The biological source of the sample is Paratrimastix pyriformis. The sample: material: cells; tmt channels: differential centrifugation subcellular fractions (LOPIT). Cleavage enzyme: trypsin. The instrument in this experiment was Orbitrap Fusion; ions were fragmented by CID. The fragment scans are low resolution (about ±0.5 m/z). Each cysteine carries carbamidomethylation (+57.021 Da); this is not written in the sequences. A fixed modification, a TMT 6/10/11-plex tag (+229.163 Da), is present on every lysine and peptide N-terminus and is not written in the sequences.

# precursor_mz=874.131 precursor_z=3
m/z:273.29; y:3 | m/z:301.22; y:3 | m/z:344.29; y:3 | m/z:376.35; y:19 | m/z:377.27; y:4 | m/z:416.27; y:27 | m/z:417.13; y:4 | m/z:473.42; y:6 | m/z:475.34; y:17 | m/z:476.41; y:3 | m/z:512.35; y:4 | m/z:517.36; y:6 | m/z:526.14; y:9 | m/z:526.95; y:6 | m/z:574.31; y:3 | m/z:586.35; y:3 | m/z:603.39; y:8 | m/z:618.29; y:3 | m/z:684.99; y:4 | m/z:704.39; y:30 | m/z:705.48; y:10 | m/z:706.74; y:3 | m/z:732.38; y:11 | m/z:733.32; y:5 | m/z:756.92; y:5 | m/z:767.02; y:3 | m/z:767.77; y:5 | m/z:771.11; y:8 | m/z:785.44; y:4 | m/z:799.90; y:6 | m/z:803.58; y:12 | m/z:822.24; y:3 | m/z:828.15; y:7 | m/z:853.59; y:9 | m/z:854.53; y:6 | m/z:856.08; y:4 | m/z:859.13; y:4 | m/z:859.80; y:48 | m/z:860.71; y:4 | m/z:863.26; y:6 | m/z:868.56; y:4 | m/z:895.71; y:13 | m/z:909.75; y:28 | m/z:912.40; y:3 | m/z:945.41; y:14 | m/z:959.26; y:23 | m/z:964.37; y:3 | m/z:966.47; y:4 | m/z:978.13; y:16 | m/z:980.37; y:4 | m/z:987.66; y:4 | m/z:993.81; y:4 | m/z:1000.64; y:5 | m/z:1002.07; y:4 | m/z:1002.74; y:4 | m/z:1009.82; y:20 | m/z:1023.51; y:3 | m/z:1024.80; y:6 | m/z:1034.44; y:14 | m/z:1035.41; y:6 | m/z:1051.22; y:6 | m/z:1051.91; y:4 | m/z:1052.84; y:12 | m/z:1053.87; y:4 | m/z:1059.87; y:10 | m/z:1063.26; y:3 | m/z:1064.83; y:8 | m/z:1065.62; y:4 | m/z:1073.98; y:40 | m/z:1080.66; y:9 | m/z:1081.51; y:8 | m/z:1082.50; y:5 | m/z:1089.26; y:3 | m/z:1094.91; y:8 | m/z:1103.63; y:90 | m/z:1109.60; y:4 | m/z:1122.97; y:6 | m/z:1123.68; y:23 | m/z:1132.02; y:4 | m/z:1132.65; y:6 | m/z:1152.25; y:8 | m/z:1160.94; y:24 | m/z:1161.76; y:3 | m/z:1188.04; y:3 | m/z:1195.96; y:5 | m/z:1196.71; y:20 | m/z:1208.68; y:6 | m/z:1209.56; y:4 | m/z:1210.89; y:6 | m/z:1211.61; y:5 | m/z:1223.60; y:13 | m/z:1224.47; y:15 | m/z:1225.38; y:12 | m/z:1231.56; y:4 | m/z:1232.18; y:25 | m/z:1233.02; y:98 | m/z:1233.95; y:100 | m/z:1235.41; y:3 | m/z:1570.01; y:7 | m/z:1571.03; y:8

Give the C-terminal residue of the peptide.
Lysine [K].

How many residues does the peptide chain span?
Number of residues: 19.

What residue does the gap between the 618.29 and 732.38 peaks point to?
Observed 114.09, residue mass 114.04, matched to asparagine (N).

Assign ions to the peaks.
a1 at 273.29 | b1 at 301.22 | y1 at 376.35 | y1 isotope at 377.27 | b2 at 416.27 | b2 isotope at 417.13 | y2 at 475.34 | y2 isotope at 476.41 | y7++ at 512.35 | b3 at 517.36 | y3 at 603.39 | b4 at 618.29 | y4 at 704.39 | y4 isotope at 705.48 | b5 at 732.38 | b5 isotope at 733.32 | b11++ at 771.11 | y5 at 803.58 | b14++ at 909.75 | y14++ at 945.41 | b15++ at 959.26 | y15++ at 1002.07 | b16++ at 1009.82 | y16++ at 1052.84 | b17-H2O++ at 1064.83 | b17++ at 1073.98 | y8 at 1080.66 | y18++ at 1160.94 | y9 at 1208.68 | y9 isotope at 1209.56 | y12 at 1570.01 | y12 isotope at 1571.03

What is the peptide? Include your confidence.
ADTTNYRPYTQGGYVTQVK
Certainty: 99%

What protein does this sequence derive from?
Ubiquitin-activating enzyme E1 1 (PAPYR_7259, A0ABQ8UDI7), residues 247 to 265.